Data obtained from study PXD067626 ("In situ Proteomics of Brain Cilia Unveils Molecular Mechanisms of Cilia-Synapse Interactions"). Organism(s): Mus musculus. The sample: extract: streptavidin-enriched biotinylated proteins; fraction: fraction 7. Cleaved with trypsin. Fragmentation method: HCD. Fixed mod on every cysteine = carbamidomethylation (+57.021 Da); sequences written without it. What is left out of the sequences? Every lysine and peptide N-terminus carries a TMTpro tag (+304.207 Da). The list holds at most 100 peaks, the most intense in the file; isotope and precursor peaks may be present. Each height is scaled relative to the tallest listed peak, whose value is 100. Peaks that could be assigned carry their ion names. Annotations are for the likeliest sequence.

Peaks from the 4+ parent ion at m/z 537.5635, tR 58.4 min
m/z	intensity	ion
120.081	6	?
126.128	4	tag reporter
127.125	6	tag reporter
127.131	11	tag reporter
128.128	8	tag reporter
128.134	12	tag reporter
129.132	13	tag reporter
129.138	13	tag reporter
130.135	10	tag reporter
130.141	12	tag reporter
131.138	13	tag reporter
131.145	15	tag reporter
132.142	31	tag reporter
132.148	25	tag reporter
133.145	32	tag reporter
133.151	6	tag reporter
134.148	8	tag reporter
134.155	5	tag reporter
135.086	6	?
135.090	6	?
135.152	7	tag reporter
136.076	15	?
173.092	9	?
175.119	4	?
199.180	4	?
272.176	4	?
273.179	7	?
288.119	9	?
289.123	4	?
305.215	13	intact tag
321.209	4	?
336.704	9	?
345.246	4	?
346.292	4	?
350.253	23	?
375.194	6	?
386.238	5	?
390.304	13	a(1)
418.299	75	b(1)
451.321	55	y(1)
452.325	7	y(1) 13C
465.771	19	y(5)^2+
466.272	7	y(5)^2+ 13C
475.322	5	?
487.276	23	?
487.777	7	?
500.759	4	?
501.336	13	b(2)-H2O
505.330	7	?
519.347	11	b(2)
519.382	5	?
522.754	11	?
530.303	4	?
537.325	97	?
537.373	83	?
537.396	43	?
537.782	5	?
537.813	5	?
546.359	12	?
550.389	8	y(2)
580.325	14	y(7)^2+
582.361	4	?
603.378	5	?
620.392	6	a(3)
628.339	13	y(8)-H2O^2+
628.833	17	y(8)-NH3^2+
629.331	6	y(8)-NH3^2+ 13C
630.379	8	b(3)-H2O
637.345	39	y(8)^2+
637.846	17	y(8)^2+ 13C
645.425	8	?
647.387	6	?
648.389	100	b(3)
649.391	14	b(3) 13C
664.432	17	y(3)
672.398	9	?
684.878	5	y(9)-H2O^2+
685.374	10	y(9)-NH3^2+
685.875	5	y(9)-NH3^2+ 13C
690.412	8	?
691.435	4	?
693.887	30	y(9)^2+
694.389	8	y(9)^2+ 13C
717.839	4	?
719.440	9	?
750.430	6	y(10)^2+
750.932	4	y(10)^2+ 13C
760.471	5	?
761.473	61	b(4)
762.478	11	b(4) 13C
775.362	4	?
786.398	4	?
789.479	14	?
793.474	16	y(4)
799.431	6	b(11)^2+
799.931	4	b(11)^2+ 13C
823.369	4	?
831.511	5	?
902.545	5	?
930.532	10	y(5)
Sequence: LTEIINTQHENVK
P(correct): 0.99
Modified residues: only the fixed ones; Elemental formula: C82[13C]14H161N21[15N]4O29; Error: +0.3 ppm; Cleavages seen: 11 of 12; Protein: Glycerol-3-phosphate dehydrogenase [NAD(+)], cytoplasmic (Gpd1, P13707); Residues: 50-62